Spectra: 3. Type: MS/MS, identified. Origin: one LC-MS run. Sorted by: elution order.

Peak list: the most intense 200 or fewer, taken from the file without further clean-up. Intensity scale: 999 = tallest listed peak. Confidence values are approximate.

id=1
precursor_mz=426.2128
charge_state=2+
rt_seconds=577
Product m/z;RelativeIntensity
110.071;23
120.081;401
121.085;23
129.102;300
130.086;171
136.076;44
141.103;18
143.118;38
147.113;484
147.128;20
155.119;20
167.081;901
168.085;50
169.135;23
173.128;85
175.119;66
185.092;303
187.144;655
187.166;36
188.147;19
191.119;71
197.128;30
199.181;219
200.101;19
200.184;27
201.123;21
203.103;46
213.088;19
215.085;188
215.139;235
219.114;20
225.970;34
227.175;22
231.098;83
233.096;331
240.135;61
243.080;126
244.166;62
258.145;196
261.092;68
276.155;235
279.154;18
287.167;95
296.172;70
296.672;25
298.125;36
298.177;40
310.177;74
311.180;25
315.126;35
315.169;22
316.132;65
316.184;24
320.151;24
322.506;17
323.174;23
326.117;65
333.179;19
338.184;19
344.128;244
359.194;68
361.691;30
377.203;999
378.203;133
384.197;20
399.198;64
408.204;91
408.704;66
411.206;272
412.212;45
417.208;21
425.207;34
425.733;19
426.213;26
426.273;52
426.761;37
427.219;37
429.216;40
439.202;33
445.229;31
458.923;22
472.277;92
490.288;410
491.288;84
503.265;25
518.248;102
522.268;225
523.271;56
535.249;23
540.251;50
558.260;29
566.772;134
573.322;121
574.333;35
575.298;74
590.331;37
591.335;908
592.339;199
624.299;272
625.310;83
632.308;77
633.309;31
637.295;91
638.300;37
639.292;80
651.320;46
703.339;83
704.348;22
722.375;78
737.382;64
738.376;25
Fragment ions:
y1: 147.113
y2: 276.155
y3: 377.203
y4: 490.288
y5: 591.335
y5(2+): 296.172
y6: 722.375
y6(2+): 361.691
b2: 261.092
y1-H2O: 129.102
y1-NH3: 130.086
y2-H2O: 258.145
y3-H2O: 359.194
y4-H2O: 472.277
y5-H2O: 573.322
y5-H2O(2+): 287.167
b2-H2O: 243.080
b3-H2O: 344.128
b5-H2O: 558.260
a2: 233.096
precursor-H2O(2+): 417.208
precursor(2+): 426.213
int(TL-CO): 187.144
int(TL-H2O): 197.128
int(TE-CO): 203.103
int(TE-H2O): 213.088
int(TL): 215.139
int(TE): 231.098
int(TLT-H2O): 298.177
int(TLT): 316.184
int(TLTE): 445.229
int(TL-CO) 13C: 188.147
y5(2+) 13C: 296.672
y3 13C: 378.203
y4 13C: 491.288
y5 13C: 592.339
Top candidate: EMTLTEK 98%
Bonds covered: 6 of 6

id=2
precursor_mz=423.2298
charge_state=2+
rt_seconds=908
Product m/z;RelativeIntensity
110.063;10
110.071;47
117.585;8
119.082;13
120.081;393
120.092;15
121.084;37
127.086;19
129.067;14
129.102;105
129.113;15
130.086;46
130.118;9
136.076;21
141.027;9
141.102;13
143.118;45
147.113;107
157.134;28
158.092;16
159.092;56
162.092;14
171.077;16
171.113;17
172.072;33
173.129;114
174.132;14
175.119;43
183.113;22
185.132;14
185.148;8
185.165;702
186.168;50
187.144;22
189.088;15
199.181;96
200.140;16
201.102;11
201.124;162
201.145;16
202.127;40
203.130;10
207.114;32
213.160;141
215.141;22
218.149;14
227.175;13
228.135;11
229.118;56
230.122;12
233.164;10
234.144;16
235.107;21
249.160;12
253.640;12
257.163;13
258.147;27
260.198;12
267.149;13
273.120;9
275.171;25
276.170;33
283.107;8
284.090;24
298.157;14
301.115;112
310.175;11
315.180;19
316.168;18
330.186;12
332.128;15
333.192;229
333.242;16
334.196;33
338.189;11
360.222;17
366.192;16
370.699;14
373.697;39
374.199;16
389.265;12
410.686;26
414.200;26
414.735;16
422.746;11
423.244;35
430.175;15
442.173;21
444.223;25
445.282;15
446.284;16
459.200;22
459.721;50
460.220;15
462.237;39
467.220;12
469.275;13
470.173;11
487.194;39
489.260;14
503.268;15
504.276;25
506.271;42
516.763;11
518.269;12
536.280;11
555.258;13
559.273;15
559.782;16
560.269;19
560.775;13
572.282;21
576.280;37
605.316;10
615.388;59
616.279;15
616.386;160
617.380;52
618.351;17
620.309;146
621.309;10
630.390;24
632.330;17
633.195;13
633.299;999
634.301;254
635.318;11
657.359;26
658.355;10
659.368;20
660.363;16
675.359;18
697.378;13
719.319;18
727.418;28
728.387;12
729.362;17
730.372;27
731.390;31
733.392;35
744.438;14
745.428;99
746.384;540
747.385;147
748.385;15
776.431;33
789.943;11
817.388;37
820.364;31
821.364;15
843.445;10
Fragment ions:
y1: 147.113
y2: 333.192
y3: 462.237
y4: 576.280
y5: 633.299
y6: 746.384
y6(2+): 373.697
b2: 213.160
y1-H2O: 129.102
y1-NH3: 130.086
y2-H2O: 315.180
y2-NH3: 316.168
y3-H2O: 444.223
y5-NH3: 616.279
y6-NH3: 729.362
a2: 185.165
int(LG-CO): 143.118
int(LG): 171.113
int(GN): 172.072
int(GNE): 301.115
int(LGNE): 414.200
int(NEW): 430.175
int(GNEW): 487.194
imm. W: 159.092
a2 13C: 186.168
y2 13C: 334.196
y6(2+) 13C: 374.199
y5 13C: 634.301
y6 13C: 747.385
y6 13C2: 748.385
Top candidate: VLGNEWK 95%
Bonds covered: 6 of 6

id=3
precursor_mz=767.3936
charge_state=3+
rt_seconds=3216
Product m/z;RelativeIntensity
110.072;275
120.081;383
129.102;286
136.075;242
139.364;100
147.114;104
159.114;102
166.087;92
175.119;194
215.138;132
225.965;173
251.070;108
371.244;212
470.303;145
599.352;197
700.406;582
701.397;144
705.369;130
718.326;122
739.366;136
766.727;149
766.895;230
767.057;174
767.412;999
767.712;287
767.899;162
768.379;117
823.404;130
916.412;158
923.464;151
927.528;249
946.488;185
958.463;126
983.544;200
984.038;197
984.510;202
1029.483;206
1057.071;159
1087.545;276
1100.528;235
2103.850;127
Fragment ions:
y1: 175.119
y3: 371.244
y4: 470.303
y5: 599.352
y6: 700.406
y8: 927.528
y9: 1087.545
b9: 916.412
b10: 1029.483
b11: 1100.528
Top candidate: DKVSGNEADLALC(+57.02)NLTEVPVR 98%
Bonds covered: 10 of 20

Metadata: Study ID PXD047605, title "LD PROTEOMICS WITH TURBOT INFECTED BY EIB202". Organism of origin: Scophthalmus maximus. Sample conditions: material: liver lipid droplets; time: 48 hours post-injection; treatment: PBS injection (control). The enzyme used for digestion was trypsin. MS instrument: Q Exactive HF | fragmentation: HCD.